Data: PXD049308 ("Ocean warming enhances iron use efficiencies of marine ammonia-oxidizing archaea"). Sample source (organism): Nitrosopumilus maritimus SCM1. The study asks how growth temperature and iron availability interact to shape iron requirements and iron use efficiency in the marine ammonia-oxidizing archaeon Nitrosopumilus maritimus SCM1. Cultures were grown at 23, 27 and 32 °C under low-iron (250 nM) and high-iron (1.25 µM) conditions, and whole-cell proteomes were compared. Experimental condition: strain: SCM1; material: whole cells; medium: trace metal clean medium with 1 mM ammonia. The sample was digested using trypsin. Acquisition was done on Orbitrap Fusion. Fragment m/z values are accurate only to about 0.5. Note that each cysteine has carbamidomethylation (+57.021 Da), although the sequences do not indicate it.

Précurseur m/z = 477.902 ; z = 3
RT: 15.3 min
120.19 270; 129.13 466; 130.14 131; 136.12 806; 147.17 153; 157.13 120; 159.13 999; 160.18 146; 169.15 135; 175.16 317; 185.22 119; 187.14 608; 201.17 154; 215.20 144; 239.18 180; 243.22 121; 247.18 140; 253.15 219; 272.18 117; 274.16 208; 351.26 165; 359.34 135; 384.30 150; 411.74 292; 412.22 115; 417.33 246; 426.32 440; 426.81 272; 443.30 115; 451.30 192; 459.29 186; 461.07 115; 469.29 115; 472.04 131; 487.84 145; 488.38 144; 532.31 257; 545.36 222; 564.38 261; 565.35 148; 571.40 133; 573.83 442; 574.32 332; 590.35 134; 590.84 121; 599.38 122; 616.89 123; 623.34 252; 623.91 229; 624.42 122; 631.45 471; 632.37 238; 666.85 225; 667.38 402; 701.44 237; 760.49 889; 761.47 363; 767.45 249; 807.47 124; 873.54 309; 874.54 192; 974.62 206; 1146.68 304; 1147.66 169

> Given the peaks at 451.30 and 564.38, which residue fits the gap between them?
The distance between the peaks is 113.08, which fits the residue mass of leucine or isoleucine (L/I), 113.08.

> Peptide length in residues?
Residue count: 12.

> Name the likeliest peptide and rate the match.
1. DHHGNAVHLFER | 99%

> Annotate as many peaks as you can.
{"120.19": "F immonium", "157.13": "y_1-H2O", "175.16": "y_1", "253.15": "b_2", "351.26": "y_5++", "451.30": "y_3", "472.04": "precursor-H2O+++", "564.38": "y_4", "590.35": "y_10++", "701.44": "y_5"}